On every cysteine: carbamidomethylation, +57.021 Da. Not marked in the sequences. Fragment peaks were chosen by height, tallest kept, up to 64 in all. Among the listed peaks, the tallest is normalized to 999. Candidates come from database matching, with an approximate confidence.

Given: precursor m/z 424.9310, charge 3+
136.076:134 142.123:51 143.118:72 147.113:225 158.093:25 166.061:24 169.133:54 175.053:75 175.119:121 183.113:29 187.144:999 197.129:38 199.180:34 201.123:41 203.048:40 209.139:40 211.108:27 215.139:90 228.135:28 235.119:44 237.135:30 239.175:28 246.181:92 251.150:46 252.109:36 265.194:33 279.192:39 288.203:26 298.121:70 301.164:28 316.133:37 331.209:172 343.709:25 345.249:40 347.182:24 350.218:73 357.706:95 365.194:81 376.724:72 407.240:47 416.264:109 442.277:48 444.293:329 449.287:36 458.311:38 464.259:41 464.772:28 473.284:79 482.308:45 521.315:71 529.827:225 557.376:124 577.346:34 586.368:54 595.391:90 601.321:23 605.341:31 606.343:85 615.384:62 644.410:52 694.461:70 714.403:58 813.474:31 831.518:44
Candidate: TILNHVLHVVK - 99%
Modified residues: none
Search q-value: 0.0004
Protein match: Serine-protein kinase ATM (ATM, Q13315)
Order taken from the database: none
Identified fragments:
147.113  y1+
187.144  a2+
197.129  b2-H2O+
209.139  int. HV-CO
215.139  b2+
228.135  int. LN
237.135  int. HV
246.181  y2+
251.150  int. LH
252.109  int. NH
345.249  y3+
350.218  int. HVL
365.194  int. LNH
416.264  y7++
449.287  int. VLHV
464.259  int. LNHV
464.772  b8++
473.284  y8++
482.308  y4+
521.315  y9-NH3++
529.827  y9++
586.368  y10++
595.391  y5+
694.461  y6+
831.518  y7+

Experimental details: The biological material was derived from Homo sapiens. Crosslinking mass spectrometry of purified recombinant human MRE11-RAD50-NBS1 (MRN) complex bound to DNA in the presence of ATM, to support cryo-EM structural models of DNA end sensing. One crosslinked gel sample was injected twice with two stepped collision energy settings. Proteins were digested with trypsin. The experiment used Orbitrap Exploris 480 as its mass spectrometer. The software merged each recognised isotope cluster into one peak at charge 1.